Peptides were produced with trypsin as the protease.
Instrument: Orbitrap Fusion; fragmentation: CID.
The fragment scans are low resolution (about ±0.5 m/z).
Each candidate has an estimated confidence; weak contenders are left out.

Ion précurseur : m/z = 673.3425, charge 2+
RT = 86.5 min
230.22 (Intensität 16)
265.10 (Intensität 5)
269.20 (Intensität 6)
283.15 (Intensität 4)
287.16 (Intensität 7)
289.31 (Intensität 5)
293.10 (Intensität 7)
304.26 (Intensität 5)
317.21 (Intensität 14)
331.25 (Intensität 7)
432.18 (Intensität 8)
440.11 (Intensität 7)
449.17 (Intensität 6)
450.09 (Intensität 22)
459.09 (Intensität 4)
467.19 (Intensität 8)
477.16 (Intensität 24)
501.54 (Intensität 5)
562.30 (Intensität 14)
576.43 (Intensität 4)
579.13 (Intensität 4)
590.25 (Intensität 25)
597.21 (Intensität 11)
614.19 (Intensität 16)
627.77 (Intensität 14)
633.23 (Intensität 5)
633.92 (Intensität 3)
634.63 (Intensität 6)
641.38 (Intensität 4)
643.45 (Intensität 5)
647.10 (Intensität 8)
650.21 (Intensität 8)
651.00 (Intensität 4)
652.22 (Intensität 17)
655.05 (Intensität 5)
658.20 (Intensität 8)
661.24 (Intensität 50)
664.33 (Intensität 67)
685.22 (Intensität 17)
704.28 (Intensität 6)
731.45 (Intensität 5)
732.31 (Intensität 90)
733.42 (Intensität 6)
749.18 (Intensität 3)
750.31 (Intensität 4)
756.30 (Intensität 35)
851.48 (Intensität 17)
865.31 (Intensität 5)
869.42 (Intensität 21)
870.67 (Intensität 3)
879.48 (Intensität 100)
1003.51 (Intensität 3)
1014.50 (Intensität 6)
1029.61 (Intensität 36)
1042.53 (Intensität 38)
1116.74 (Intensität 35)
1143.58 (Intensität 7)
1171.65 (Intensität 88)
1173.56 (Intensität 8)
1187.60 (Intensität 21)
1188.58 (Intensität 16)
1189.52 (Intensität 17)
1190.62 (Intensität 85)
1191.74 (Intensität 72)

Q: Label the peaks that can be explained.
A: 879.48 b6, 732.31 b5, 1171.65 b8, 664.33 precursor-H2O^2, 661.24 b4, 1042.53 b7, 1029.61 y8, 756.30 y6, 590.25 b3, 477.16 b2, 450.09 y3-NH3, 869.42 y7, 685.22 y5, 614.19 y4, 562.30 a3, 317.21 b1, 597.21 y4-NH3, 467.19 y3, 287.16 y2-NH3, 1143.58 a8, 1014.50 a7, 733.42 b5 M+1, 459.09 b2-H2O

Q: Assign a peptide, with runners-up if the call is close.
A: (+229.16)-SC(+57.02)LAAFYER (prob. 99%)

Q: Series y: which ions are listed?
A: y3, y4, y5, y6, y7 and y8.